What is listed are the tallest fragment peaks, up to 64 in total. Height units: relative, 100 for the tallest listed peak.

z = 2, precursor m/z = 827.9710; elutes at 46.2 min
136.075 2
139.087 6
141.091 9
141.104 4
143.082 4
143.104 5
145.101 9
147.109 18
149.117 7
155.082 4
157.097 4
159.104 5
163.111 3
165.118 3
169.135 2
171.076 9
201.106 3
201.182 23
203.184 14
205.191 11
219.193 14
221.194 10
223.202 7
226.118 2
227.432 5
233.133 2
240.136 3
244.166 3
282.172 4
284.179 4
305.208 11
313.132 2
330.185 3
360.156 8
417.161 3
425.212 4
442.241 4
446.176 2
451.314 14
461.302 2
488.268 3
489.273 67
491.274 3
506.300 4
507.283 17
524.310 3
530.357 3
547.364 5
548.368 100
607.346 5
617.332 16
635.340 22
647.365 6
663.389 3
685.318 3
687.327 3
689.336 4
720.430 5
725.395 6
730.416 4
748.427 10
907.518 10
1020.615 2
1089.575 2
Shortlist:
* (itraq8)-W(ox)QIPFDPK(itraq8) | 90%
Molecular formula: C65[13C]14H119N17[15N]2O19 | Monoisotopic mass: 1653.9340 Da | Precursor error: -4.0 ppm | Intensity explained: 40% | Backbone bonds with an ion: 6 of 7 | Observed mass: 1653.927 Da | Order not shown by the fragments: P4-F5
Fragment ions: 305.21 intact tag; 451.31 y1; 507.28 b1; 530.36 y2-H2O; 548.37 y2; 607.35 a2; 617.33 b2-H2O; 635.34 b2; 663.39 y3; 720.43 a3; 730.42 b3-H2O; 748.43 b3; 907.52 y5; 1020.62 y6; 1089.58 b6-H2O

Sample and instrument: Organism of origin: Capra hircus. Recorded for this sample: strain: Anhui white goat; material: ovary; itraq mix: prepubertal and pubertal ovaries. Proteins were cut into peptides with trypsin. MS instrument: Q Exactive HF.